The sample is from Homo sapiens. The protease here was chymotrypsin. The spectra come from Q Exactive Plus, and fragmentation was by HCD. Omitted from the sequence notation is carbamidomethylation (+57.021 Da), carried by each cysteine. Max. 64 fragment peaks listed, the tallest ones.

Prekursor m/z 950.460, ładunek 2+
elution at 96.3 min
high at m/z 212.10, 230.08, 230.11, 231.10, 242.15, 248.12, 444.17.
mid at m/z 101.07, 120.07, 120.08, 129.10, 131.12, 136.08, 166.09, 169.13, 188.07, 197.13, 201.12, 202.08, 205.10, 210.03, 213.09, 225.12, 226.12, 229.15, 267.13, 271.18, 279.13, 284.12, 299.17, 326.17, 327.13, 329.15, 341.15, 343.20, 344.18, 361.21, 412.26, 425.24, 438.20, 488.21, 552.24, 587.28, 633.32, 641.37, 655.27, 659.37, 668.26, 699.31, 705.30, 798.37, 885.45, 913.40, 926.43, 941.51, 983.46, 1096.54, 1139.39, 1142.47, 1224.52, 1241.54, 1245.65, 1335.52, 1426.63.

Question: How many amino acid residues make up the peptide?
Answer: It contains 18 residues.

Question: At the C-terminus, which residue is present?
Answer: Threonine (T)

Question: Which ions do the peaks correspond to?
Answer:
230.11: y2-18
230.08: b2
242.15: internal IQ
231.10: y2-17
248.12: y2
212.10: internal PN
444.17: b4
213.09: internal DP
343.20: y3-18
329.15: b3
120.08: F immonium
361.21: y3
299.17: internal GAGI
412.26: internal GIIQ
659.37: y7
655.27: b6
1426.63: b14
101.07: Q immonium
699.31: internal PNPENF
1142.47: b10
587.28: internal PENFV
1241.54: b11
341.15: internal NPE
488.21: internal PENF
202.08: a2
552.24: internal PNPEN
641.37: y7-18
327.13: internal DPN
1224.52: b11-17
344.18: y3-17
1245.65: y12
438.20: internal PNPE
120.07: y1

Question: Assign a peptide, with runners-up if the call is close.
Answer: DNVDPNPENFVGAGIIQT
Match probability: 99%

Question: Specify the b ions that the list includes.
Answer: b2, b3, b4, b6, b10, b11 and b14.